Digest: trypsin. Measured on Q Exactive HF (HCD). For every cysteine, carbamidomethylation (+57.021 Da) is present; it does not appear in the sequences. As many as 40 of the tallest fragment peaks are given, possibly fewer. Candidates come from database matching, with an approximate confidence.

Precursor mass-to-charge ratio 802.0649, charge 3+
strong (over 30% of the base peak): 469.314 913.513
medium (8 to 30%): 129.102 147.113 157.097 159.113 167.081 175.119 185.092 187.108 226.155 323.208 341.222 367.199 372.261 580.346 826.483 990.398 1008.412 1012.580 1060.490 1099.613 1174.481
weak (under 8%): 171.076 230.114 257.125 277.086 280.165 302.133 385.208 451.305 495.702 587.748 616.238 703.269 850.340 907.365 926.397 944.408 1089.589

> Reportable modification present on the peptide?
Yes, it bears oxidation on M1.

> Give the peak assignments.
y4 469.31
y8 913.51
internal PPK 323.21
y10 1099.61
b9 1008.41
internal PK 226.16
internal PS 185.09
y1-H2O 129.10
b9-H2O 990.40
y3 372.26
internal PS-H2O 167.08
internal SV-CO 159.11
y9 1012.58
b11-H2O 1174.48
internal SV 187.11
internal PS-CO 157.10
y7 826.48
y5-NH3 580.35
y1 147.11
y4-H2O 451.31
b2 277.09
b11-H2O 2+ 587.75
b9-H2O 2+ 495.70
b7 850.34
internal PSIS 385.21
internal TQ 230.11
b8 907.37
b5 616.24
b9-CH4SO 944.41
internal QQ 257.13
b6 703.27

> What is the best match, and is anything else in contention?
- M[Oxidation]ETTHSFGTPSISVSTQQPPKK	99%

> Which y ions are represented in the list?
y1, y3, y4, y7, y8, y9 and y10.

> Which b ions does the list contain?
b2, b5, b6, b7, b8 and b9.